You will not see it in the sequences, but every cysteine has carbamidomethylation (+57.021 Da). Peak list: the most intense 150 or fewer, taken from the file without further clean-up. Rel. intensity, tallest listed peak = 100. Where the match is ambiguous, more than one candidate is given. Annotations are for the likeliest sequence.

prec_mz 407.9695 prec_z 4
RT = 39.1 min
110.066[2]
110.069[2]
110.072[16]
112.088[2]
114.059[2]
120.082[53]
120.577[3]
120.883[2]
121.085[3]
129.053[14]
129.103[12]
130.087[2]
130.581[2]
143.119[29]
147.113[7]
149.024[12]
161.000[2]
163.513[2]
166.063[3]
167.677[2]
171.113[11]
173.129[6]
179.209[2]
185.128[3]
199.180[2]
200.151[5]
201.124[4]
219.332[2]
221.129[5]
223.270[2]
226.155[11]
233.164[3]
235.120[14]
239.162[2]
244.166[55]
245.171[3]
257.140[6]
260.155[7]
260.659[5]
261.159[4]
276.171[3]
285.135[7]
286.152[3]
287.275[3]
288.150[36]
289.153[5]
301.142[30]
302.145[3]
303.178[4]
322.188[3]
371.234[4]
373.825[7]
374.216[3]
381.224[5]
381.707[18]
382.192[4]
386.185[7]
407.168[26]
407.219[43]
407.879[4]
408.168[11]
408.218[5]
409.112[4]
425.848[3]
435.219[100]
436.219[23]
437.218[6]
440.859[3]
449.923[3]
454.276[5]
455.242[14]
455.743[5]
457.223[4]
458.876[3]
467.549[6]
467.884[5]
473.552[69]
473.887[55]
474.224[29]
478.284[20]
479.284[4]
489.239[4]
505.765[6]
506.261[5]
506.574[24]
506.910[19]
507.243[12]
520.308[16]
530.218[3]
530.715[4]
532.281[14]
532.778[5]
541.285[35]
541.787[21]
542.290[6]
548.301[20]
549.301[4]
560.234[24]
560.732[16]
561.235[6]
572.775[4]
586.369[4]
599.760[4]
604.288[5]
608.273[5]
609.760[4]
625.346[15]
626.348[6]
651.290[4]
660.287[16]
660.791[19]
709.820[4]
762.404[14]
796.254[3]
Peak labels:
y1: 147.113
y2: 244.166
y3: 381.224
y4: 478.284
y5: 625.346
y6: 762.404
y6++: 381.707
y7++: 455.242
y8++: 505.765
y9++: 541.285
b2: 288.150
b3: 435.219
b4: 548.301
y1-H2O: 129.103
y1-NH3: 130.087
y2-H2O: 226.155
y9-H2O++: 532.281
a2: 260.155
a4: 520.308
IA internal: 185.128
FI-CO internal: 233.164
PH internal: 235.120
FH-CO internal: 257.140
FI internal: 261.159
FH internal: 285.135
TFH internal: 386.185
ATFH internal: 457.223
H immonium: 110.072
R-NH3 immonium: 112.088
F immonium: 120.082
F immonium 13C: 121.085
y2 13C: 245.171
b2 13C: 289.153
b3 13C: 436.219
y7++ 13C: 455.743
y4 13C: 479.284
y9-H2O++ 13C: 532.778
y9++ 13C: 541.787
y9++ 13C2: 542.290
b4 13C: 549.301
y5 13C: 626.348
Sequence: RMFIATFHFPHPK (99%)
PTMs: none
Calculated monoisotopic mass: 1627.8446 Da
Intensity explained: 48%
Protein: Torsin-3A (TOR3A, Q9H497)
Location: 195-207
Observed mass: 1627.849 Da

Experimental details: Sample source (organism): Homo sapiens. Fragmented by HCD.